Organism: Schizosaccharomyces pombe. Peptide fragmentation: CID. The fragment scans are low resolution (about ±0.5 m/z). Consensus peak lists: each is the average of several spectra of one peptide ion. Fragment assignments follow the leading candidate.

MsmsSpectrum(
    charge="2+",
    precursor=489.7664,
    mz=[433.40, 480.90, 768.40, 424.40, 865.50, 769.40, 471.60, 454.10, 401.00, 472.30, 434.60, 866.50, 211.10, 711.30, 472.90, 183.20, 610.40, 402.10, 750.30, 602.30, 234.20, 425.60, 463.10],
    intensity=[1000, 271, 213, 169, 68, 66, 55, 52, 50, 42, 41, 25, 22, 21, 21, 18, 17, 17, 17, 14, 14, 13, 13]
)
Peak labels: 234.20 y(2) +SK, 711.30 y(6), 768.40 y(7) +G, 865.50 y(8) +P, 433.40 y(8)++, 211.10 b(2) +LP, 424.40 y(8)-H2O++, 183.20 a(2), 480.90 prec-H2O++, 769.40 y(7) isotope, 866.50 y(8) isotope
Peptide candidates:
  LPGTNYVSK, probability 0.99
Mods: none
Formula: C44H71N11O14
Monoisotopic mass: 977.5182 Da
Share of listed intensity explained: 84%
Backbone bonds with an ion: 4 of 8
Protein match: Intermembrane lipid transfer protein vps1302 (vps1302, O42926)
Location: 2077-2085
Organism: Schizosaccharomyces pombe